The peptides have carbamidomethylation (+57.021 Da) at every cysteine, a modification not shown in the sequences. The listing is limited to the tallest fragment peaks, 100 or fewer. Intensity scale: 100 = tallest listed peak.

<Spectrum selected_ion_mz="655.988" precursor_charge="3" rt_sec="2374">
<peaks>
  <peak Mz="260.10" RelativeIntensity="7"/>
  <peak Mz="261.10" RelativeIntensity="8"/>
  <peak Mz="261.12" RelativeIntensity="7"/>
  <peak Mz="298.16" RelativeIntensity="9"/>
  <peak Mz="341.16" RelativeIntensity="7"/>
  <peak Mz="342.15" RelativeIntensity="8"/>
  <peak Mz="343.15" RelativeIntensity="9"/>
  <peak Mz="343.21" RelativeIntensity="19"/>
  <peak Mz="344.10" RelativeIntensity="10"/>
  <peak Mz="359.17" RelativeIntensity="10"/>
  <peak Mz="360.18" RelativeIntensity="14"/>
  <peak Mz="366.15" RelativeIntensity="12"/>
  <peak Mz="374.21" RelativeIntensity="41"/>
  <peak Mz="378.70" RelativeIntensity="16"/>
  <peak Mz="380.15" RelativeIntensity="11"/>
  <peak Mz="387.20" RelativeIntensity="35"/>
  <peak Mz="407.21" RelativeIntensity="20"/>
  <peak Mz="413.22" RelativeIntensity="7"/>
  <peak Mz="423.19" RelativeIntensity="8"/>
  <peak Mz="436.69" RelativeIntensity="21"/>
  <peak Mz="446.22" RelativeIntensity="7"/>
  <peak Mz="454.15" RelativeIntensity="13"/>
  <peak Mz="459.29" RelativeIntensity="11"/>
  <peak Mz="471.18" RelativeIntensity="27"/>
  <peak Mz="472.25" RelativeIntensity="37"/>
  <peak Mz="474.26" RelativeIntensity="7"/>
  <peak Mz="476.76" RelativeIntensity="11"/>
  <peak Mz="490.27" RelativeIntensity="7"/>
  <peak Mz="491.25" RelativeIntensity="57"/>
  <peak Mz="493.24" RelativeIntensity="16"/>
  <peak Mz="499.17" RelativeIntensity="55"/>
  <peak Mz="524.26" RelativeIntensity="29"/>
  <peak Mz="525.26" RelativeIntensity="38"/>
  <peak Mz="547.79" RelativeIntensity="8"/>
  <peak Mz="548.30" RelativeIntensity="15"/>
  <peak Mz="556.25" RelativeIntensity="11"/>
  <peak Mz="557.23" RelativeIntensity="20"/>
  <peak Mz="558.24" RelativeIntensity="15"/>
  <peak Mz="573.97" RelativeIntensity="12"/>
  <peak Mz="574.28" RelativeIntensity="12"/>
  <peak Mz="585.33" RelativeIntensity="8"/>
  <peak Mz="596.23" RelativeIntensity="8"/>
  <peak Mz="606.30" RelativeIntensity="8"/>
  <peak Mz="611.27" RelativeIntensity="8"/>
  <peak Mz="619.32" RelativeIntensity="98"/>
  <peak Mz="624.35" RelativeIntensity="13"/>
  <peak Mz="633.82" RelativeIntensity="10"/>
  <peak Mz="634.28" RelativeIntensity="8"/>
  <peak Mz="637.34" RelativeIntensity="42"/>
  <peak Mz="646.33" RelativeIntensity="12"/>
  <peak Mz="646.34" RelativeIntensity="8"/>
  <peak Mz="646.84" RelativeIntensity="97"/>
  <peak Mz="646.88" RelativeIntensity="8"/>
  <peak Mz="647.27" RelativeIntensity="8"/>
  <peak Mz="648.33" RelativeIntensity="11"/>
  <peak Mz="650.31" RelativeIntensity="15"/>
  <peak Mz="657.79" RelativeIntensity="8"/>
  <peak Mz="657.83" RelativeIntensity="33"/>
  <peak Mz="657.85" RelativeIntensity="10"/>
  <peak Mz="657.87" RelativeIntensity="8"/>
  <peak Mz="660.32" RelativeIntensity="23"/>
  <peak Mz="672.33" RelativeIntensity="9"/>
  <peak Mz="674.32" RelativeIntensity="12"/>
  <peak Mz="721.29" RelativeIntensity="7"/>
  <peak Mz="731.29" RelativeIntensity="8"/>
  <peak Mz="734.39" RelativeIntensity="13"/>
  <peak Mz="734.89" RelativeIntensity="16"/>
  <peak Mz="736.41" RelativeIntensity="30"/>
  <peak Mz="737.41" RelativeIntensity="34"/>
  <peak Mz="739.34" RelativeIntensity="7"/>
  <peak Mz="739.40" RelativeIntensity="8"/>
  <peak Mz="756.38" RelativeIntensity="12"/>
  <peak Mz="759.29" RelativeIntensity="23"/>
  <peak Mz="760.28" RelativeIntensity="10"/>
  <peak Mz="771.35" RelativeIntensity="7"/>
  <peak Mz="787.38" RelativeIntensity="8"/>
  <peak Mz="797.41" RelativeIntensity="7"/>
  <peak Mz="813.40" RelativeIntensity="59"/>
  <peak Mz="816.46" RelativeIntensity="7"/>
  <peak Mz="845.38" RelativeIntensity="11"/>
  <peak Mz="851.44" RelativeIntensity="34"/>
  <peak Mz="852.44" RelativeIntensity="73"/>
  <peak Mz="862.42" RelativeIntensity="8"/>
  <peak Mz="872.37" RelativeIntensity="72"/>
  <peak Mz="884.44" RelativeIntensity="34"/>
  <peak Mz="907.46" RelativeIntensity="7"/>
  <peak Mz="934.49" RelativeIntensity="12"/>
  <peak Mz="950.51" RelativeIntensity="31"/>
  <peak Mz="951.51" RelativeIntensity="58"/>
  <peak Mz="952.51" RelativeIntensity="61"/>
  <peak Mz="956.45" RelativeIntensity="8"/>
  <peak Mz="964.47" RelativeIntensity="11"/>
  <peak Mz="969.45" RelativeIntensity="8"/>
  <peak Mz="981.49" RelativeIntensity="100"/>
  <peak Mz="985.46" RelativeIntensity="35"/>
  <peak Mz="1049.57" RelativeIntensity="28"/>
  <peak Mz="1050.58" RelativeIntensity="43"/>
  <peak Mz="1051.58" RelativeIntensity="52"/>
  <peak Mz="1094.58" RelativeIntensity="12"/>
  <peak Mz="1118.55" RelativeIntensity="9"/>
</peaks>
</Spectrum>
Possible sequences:
1) CSNHPYLLPAGHFEAPR [0.99]
PTMs: only the fixed ones
Explained intensity: 43%
Bonds covered: 11 of 16
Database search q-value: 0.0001
Peak assignments:
981.49: y9
619.32: y5
872.37: b7
813.40: y7
491.25: y9^2+
499.17: b4
374.21: int(PYL)
472.25: y4
985.46: b8
884.44: y8
851.44: y15-17^2+
471.18: a4
759.29: b6
436.69: b7^2+
407.21: y7^2+
343.21: y3
734.89: y13^2+ isotope
378.70: y6^2+
493.24: b8^2+
650.31: parent-17^3+
734.39: y13^2+
756.38: y6
1094.58: y10
674.32: b12^2+
964.47: y9-17
380.15: b6^2+
344.10: b3-18
547.79: y10^2+
731.29: a6
596.23: b5
739.34: y6-17
Likely co-fragmented peptide: QMVVDVIHPDR, 2+, precursor 654.84. Ions: b3 359.17, y3 387.20, y4 524.26, y5 637.34, y6 736.41, y8 950.51

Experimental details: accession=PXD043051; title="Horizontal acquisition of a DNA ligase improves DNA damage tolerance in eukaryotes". Material from Adineta vaga was analysed. Sample details: material: whole animal soluble protein extract. For digestion, trypsin was used. Instrument of acquisition: timsTOF Pro.